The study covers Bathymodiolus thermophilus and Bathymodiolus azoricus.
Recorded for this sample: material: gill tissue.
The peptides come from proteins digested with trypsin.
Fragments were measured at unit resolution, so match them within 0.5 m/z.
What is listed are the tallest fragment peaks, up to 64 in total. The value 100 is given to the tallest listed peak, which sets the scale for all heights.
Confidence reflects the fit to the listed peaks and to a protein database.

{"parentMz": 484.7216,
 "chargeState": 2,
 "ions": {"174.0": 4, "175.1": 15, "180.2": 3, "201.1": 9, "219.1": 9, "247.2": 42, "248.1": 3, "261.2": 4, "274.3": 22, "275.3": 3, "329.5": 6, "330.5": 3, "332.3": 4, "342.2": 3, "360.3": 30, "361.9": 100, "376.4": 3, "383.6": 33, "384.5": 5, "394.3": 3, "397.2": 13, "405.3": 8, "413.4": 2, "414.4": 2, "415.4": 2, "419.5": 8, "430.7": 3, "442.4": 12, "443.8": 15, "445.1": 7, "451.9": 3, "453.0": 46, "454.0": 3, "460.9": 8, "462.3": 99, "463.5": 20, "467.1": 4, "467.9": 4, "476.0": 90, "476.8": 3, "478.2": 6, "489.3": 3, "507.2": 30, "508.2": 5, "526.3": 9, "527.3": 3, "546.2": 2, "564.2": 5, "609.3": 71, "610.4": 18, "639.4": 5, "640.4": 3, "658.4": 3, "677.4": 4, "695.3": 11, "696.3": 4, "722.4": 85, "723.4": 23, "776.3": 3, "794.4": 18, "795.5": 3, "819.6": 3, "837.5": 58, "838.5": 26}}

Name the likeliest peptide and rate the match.
MDLM[Oxidation]GMVR (99%)

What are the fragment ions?
361.9 = y6++, 462.3 = y4, 476.0 = p-H2O++, 722.4 = y6, 609.3 = y5, 837.5 = y7, 247.2 = b2, 507.2 = b4, 360.3 = b3, 838.5 = y7 13C, 723.4 = y6 13C, 274.3 = y2, 463.5 = y4 13C, 794.4 = b7, 610.4 = y5 13C, 175.1 = y1, 695.3 = b6, 219.1 = a2, 419.5 = y7++, 405.3 = y3, 508.2 = b4 13C, 564.2 = b5, 696.3 = b6 13C, 677.4 = b6-H2O, 776.3 = b7-H2O, 489.3 = b4-H2O, 342.2 = b3-H2O, 795.5 = b7 13C, 546.2 = b5-H2O

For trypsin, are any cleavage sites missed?
No.